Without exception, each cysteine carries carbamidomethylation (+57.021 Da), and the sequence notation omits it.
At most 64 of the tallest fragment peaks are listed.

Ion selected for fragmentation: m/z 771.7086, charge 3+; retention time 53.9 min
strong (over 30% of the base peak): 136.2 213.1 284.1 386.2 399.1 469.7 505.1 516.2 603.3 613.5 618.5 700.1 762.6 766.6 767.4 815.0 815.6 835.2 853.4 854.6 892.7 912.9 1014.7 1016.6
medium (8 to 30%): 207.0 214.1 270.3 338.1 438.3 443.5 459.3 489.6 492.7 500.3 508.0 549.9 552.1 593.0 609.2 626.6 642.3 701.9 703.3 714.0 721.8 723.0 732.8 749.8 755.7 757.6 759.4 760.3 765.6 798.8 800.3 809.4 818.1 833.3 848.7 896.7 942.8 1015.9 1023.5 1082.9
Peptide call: RLETLSQADPDAYSYSGGLNR
Match confidence: 99%
Chemical formula: C98H153N29O36
Error: +0.3 ppm
Intensity explained: 36%
Cleavages seen: 11 of 20
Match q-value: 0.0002
Protein match: PrkA family serine protein kinase (BK022_07615, A0A1S1P685)
Protein's organism: Methylorubrum extorquens
Precursor neutral mass: 2312.104 Da
Assignments: 459.3 y4+, 516.2 y5+ +G, 603.3 y6+ +S, 766.6 y7+ +Y, 853.4 y8+ +S, 1016.6 y9+ +Y, 270.3 b2+ +RL, 399.1 b3+ +E, 500.3 b4+ +T, 613.5 b5+ +L, 1014.7 b9+, 508.0 b9++, 593.0 y11-H2O++, 136.2 imm(Y), 767.4 y7+ 13C, 854.6 y8+ 13C

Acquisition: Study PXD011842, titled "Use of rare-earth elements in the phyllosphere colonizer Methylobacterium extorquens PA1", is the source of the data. Organism(s): Methylorubrum extorquens PA1. Experimental condition: strain: PA1; material: bacterial cells. The protease used was trypsin. Data were collected with HCD fragmentation on Orbitrap Fusion. Low-resolution MS/MS; allow 0.5 m/z on fragment masses.